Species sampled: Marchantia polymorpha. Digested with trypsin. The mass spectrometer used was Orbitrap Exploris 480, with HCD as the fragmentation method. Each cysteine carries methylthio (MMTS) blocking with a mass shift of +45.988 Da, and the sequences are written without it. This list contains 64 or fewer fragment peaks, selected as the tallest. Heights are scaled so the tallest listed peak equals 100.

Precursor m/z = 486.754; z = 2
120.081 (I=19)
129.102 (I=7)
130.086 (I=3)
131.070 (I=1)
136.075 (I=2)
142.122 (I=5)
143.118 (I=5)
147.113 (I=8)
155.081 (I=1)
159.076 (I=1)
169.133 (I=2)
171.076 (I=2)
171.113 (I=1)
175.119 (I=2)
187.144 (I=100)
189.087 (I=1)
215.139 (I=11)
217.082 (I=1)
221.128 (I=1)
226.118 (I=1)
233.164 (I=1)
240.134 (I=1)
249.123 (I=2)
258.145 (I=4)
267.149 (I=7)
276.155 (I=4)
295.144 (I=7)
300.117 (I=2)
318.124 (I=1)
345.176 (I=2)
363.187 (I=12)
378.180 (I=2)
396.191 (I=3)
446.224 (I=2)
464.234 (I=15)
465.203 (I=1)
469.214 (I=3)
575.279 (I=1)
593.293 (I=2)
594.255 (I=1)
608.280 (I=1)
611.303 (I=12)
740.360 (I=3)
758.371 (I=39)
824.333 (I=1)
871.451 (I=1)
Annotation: 120.081: imm F, 129.102: y1-H2O, 130.086: y1-NH3, 147.113: y1, 171.076: internal-TS-H2O, 187.144: a2, 189.087: internal-TS, 215.139: b2, 217.082: internal-SE, 221.128: internal-FT-CO, 249.123: internal-FT, 258.145: y2-H2O, 267.149: internal-FF-CO, 276.155: y2, 295.144: internal-FF, 345.176: y3-H2O, 363.187: y3, 378.180: internal-FFT-H2O, 396.191: internal-FFT, 446.224: y4-H2O, 464.234: y4, 593.293: y5-H2O, 611.303: y5, 740.360: y6-H2O, 758.371: y6, 871.451: y7
Candidates:
1) TIFFTSEK [high, 99%]
PTMs: none
Share of listed intensity explained: 89%
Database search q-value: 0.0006
Protein's organism: Marchantia polymorpha